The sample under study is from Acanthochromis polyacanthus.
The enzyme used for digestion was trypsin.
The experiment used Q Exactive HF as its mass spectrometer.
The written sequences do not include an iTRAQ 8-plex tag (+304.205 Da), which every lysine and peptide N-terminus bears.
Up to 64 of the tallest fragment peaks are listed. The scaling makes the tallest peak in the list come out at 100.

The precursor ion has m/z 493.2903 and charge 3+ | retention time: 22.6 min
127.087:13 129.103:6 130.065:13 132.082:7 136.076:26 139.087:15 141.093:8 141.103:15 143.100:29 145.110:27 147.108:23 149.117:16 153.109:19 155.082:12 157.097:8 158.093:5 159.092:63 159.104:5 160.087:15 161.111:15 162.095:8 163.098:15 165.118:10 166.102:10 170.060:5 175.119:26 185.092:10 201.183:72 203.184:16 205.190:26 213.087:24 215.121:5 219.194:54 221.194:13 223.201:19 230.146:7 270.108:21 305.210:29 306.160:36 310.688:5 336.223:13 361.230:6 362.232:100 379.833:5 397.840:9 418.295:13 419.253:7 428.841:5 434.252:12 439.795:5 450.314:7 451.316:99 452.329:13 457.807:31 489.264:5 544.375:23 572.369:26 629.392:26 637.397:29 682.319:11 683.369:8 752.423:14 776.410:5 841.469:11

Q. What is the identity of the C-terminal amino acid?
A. Residue: lysine (K).

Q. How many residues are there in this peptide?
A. The peptide is 8 residues long.

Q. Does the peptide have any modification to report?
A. No modification to report.

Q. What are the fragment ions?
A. 159.092 [Imm-W], 270.108 [internal-GPD], 305.210 [tag ion], 310.688 [y2-NH3++], 362.232 [b1], 451.316 [y1], 544.375 [a3], 572.369 [b3], 629.392 [b4], 637.397 [y2], 752.423 [y3], 841.469 [b6]

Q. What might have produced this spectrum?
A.
1) GPLGPDWK: 99%

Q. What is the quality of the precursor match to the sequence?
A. The mass error is -4.0 ppm, as the calculated m/z is 493.2923.

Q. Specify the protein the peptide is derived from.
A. Phosphatidylinositol transfer protein alpha isoform (A0A3Q1EXB6), residues 171 to 178 (other genes whose proteins hold it: 2).

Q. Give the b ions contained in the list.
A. b1, b3, b4 and b6.

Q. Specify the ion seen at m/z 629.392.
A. The ion observed at m/z 629.392 is b4. It represents the first 4 residues (GPLG), charge 1+.